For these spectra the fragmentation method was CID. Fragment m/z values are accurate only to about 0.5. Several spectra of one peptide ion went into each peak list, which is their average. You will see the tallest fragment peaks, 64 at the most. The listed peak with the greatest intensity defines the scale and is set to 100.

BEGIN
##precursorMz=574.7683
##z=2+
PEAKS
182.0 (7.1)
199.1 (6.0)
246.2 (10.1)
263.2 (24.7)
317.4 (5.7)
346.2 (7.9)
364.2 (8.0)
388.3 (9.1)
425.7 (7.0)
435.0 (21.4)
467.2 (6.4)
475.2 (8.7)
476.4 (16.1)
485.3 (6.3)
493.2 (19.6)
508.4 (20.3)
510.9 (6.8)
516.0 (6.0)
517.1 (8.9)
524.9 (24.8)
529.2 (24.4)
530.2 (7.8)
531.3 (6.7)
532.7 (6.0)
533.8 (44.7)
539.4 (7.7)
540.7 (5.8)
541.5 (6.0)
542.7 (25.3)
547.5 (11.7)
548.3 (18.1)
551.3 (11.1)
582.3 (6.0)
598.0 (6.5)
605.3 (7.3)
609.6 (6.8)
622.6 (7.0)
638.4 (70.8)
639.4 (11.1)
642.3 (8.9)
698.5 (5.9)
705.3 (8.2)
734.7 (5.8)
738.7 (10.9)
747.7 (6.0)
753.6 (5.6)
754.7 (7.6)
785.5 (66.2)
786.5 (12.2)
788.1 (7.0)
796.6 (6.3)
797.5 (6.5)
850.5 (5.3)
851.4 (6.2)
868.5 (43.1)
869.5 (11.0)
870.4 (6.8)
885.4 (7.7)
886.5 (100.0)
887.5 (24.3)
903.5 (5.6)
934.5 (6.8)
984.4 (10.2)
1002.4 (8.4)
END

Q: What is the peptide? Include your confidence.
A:
1. DM[+15.9949]TFSYAAVK - 0.99

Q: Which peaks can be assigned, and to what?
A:
246.2: y2
263.2: b2
317.4: y3
346.2: b3-H2O
364.2: b3
388.3: y4
493.2: b4-H2O
508.4: y9-H2O++
551.3: y5
638.4: y6
639.4: y6 13C
785.5: y7
786.5: y7 13C
868.5: y8-H2O
885.4: b8-H2O
886.5: y8
887.5: y8 13C
903.5: b8
984.4: b9-H2O
1002.4: b9

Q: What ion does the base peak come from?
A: The peak at m/z 886.5 is y8: the last 8 residues (TFSYAAVK), charge 1+.